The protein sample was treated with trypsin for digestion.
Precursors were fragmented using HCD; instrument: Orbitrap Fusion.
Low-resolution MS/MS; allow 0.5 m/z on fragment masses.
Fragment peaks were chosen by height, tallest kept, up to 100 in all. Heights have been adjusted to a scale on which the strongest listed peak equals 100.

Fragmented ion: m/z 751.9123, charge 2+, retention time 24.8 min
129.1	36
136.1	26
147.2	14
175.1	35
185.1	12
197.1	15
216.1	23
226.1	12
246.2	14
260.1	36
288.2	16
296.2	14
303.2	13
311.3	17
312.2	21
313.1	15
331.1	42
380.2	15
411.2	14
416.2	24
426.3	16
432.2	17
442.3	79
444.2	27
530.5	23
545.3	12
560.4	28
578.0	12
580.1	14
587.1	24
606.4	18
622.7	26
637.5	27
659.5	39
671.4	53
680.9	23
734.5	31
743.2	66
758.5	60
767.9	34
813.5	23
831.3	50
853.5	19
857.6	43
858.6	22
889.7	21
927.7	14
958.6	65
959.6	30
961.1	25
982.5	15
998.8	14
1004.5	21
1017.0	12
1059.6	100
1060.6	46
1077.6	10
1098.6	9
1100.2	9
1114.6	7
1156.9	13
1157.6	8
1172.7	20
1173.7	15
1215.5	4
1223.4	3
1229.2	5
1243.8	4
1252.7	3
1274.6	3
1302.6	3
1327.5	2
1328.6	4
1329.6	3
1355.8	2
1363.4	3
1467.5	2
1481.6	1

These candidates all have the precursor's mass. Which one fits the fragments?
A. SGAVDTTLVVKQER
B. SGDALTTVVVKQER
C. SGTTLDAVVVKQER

The peptide is SGDALTTVVVKQER (B). Matches (b and y ions) = 7 for A, 18 for B and 9 for C.

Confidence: 99%
Assignments: 175.1 (y1); 260.1 (b3); 303.2 (a4); 331.1 (b4); 416.2 (a5); 426.3 (b5-H2O); 432.2 (y3); 444.2 (b5); 530.5 (y9(2+)); 545.3 (b6); 560.4 (y4); 578.0 (y10-H2O(2+)); 587.1 (y10(2+)); 659.5 (y5); 743.2 (p-H2O(2+)); 758.5 (y6); 857.6 (y7); 858.6 (y7 13C); 958.6 (y8); 959.6 (y8 13C); 1059.6 (y9); 1060.6 (y9 13C); 1172.7 (y10); 1173.7 (y10 13C); 1243.8 (y11); 1328.6 (b13); 1329.6 (b13 13C)